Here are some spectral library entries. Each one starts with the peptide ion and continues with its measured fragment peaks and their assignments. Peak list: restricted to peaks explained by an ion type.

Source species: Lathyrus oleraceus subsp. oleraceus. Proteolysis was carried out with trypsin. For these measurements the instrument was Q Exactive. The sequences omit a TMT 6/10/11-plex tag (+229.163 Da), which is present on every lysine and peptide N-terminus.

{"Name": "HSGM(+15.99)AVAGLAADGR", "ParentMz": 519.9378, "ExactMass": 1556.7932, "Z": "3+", "mass_to_charge": [112.0873, 143.1178, 158.0923, 171.1134, 175.1189, 215.1137, 218.6286, 230.1701, 232.1402, 242.1494, 313.1866, 320.6572, 339.2340, 347.1673, 367.2286, 401.1768, 418.2054, 426.2664, 454.2612, 489.2406, 493.2721, 511.2823, 594.3198, 602.3242, 658.3183, 659.3445, 665.3561, 701.3588, 729.3558, 730.3837], "height": [3, 5, 8, 5, 11, 5, 3, 18, 42, 10, 2, 4, 6, 2, 13, 2, 5, 3, 13, 8, 24, 66, 21, 3, 100, 11, 5, 11, 26, 24], "annotation": ["immonium R-NH3", "int. AV-CO", "y1-NH3", "int. AV", "y1", "y2-NH3", "b2-H2O²⁺", "intact tag", "y2", "int. AVA", "int. AGLA", "b4-H2O²⁺", "a1", "y3", "b1", "y4-NH3", "y4", "a2", "b2", "y5", "b3-H2O", "b3", "b4-CH4SO", "y6", "b4", "y7", "b5-CH4SO", "a5", "b5", "y8"]}
Confidence: confident, 99%

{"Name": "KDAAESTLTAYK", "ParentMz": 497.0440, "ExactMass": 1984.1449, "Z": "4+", "mass_to_charge": [136.0757, 145.0975, 173.0921, 230.1701, 376.2755, 539.3391, 587.4269, 610.3762, 702.4555, 711.4225, 773.4936, 816.5338, 844.5305, 945.5782, 973.5720, 1032.6085, 1042.5907, 1060.6062, 1133.6560, 1143.6407, 1161.6520, 1357.7711], "height": [29, 10, 4, 77, 77, 69, 3, 29, 62, 17, 32, 20, 53, 44, 100, 26, 58, 81, 39, 64, 44, 16], "annotation": ["immonium Y", "int. TA-CO", "int. TA", "intact tag", "y1", "y2", "b1", "y3", "b2", "y4", "b3", "a4", "b4", "a5", "b5", "a6", "b6-H2O", "b6", "a7", "b7-H2O", "b7", "b9-H2O"]}
Confidence: confident, 99%